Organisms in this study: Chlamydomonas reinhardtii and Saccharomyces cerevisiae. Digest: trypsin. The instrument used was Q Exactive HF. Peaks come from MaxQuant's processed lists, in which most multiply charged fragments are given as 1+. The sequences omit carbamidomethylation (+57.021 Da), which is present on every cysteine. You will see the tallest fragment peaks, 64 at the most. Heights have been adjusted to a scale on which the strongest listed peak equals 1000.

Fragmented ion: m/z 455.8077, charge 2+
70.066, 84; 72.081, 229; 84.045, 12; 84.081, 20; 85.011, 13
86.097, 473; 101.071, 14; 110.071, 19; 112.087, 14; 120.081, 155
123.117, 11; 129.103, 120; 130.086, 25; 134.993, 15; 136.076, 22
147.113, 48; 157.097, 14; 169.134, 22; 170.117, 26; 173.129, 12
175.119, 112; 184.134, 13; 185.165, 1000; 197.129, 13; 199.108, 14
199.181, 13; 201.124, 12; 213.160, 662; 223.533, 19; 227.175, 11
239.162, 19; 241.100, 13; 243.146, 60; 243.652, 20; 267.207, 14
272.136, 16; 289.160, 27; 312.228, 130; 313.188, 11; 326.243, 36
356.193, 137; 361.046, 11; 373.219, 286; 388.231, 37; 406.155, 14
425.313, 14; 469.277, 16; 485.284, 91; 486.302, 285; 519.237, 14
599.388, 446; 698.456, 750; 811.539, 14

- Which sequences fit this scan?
  VIVLLPTR
Conf.: confident, 99%

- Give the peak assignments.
  70.066 -> imm. P, 72.081 -> imm. V, 86.097 -> imm. L/I, 112.087 -> imm. R-NH3, 175.119 -> y1, 185.165 -> a2, 199.108 -> internal-PT, 199.181 -> internal-LL-CO, 213.160 -> b2, 227.175 -> internal-LL, 312.228 -> b3, 326.243 -> internal-IVL, 356.193 -> y3-NH3, 373.219 -> y3, 425.313 -> b4, 469.277 -> y4-NH3, 486.302 -> y4, 599.388 -> y5, 698.456 -> y6, 811.539 -> y7

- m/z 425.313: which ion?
  The annotation at m/z 425.313 is b4, which stands for the first 4 residues (VIVL), charge 1+.

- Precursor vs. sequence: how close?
  Theoretical m/z 455.8078; mass error -0.3 ppm.